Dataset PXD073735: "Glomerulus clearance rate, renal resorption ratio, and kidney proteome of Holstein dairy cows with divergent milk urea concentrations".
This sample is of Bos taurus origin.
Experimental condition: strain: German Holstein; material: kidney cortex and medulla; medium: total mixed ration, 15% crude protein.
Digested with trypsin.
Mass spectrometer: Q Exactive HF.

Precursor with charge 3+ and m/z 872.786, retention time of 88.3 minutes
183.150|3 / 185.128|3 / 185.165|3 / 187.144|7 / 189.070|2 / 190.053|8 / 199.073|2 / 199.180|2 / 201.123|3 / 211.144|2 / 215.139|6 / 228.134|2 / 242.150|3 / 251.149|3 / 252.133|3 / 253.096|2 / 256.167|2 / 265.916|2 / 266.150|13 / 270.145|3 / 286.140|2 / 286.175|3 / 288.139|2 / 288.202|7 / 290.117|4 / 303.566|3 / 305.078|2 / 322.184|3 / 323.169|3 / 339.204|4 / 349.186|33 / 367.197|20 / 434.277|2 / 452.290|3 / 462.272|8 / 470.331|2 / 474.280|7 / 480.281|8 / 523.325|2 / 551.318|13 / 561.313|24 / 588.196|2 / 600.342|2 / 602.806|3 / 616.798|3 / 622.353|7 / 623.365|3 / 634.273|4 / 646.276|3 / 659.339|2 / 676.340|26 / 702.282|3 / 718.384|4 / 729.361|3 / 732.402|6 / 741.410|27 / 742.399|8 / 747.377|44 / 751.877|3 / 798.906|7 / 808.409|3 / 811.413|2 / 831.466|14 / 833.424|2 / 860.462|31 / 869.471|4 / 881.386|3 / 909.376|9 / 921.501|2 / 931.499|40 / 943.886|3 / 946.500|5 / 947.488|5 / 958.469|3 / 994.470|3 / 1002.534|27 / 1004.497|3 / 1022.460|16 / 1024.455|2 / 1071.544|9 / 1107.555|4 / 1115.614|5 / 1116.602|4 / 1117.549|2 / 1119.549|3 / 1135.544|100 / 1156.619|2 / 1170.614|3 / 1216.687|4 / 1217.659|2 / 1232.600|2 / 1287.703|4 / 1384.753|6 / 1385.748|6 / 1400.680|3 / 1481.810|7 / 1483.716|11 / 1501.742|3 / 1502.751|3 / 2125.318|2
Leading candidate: (ac)-M(ox)DPEGLAHLLPPATLAALADSWLR
Confidence: confident, 99%
Modifications: acetylation on the N-terminus and oxidation on M1
Formula: C118H186N30O35S
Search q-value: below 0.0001
Precursor neutral mass: 2615.336 Da
Ion assignments: int LP-CO 183.150, int LA 185.128, int TL-CO 187.144, b(1) 190.053, int LP 211.144, int TL 215.139, int GLA 242.150, int HL 251.149, int PAT-H2O 252.133, int LAA 256.167, int PPA 266.150, int PAT 270.145, int ATL 286.175, y(2) 288.202, b(2) 305.078, int LAH 322.184, int PPAT 367.197, y(3) 474.280, int PPATL 480.281, int PPATLA 551.318, y(4) 561.313, b(5) 588.196, b(11)²⁺ 616.798, y(5) 676.340, y(6)-H2O 729.361, y(14)-H2O²⁺ 732.402, y(14)²⁺ 741.410, y(6) 747.377, b(15)-H2O²⁺ 798.906, y(7) 860.462, a(8) 881.386, b(8) 909.376, y(8) 931.499, a(9) 994.470, y(9) 1002.534, b(9) 1022.460, b(10)-CH4SO 1071.544, a(10) 1107.555, y(10) 1115.614, b(10) 1135.544, b(11) 1232.600, y(12) 1287.703, y(13) 1384.753, y(13) isotope 1385.748, b(13) 1400.680, y(14) 1481.810, b(14)-H2O 1483.716, b(14) 1501.742, b(14) isotope 1502.751